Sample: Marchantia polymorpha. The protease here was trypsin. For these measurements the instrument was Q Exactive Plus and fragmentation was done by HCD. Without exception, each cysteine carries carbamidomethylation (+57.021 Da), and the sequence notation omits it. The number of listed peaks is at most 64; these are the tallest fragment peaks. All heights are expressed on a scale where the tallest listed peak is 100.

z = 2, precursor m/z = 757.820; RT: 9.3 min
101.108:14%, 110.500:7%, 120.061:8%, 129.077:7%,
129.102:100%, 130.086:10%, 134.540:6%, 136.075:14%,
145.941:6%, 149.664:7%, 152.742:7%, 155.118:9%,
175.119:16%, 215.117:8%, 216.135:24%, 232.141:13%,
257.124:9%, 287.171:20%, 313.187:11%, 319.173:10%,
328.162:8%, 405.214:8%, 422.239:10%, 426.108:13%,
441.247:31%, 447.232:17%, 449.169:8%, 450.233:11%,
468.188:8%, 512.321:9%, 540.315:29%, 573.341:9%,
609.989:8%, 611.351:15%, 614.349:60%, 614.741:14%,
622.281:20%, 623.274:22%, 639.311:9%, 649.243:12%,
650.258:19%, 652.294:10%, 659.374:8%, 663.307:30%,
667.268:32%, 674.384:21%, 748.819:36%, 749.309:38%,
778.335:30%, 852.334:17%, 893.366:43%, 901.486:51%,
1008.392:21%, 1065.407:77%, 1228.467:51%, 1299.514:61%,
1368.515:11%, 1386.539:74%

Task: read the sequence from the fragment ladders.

Taking the precursor at m/z 757.820 with its charge of 2+, we get a neutral mass of 1513.625 Da.

y ladder, starting at 19.018 for water plus a proton, read from the C-terminus:
y1 175.119: +156.101 = R
y2 232.141: +57.022 = G
y3 319.173: +87.032 = S
y4 447.232: +128.059 = Q
y6 663.307: +216.075 = a gap that may be D + T, or E + S (this step gives no order)
y7 778.335: +115.028 = D
y8 893.366: +115.031 = D
y9 1008.392: +115.026 = D
y10 1065.407: +57.015 = G
y11 1228.467: +163.060 = Y
y12 1299.514: +71.047 = A
y13 1386.539: +87.025 = S
MH+ exceeds the last y ion by 128.09, corresponding to K

b series, reading in from the N-terminus, initial value a proton (1.007):
b2 216.135: +215.128 = a gap that may be K + S (this step gives no order)
b3 287.171: +71.036 = A
b4 450.233: +163.062 = Y
b6 622.281: +172.048 = a gap that may be D + G (this step gives no order)
b8 852.334: +230.053 = maybe D + D

These steps get as far as KSAYGDDD[216.075]QSGR, leaving the gaps open.

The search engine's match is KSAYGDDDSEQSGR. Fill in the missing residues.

216.075 Da is SE, whose residues add up to 216.075.
The peptide's calculated mass is 1513.628 Da.

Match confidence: confident, 99%
Peak identities: a(1) at 101.108, immonium Y at 136.075, y(1) at 175.119, y(2)-17 at 215.117, b(2) at 216.135, y(2) at 232.141, b(3) at 287.171, y(3) at 319.173, a(4) at 422.239, y(4) at 447.232, b(4) at 450.233, y(11)^2 at 614.741, b(6) at 622.281, y(12)^2 at 650.258, y(6) at 663.307, precursor-18^2 at 748.819, precursor-17^2 at 749.309, y(7) at 778.335, b(8) at 852.334, y(8) at 893.366, y(9) at 1008.392, y(10) at 1065.407, y(11) at 1228.467, y(12) at 1299.514, y(13)-18 at 1368.515, y(13) at 1386.539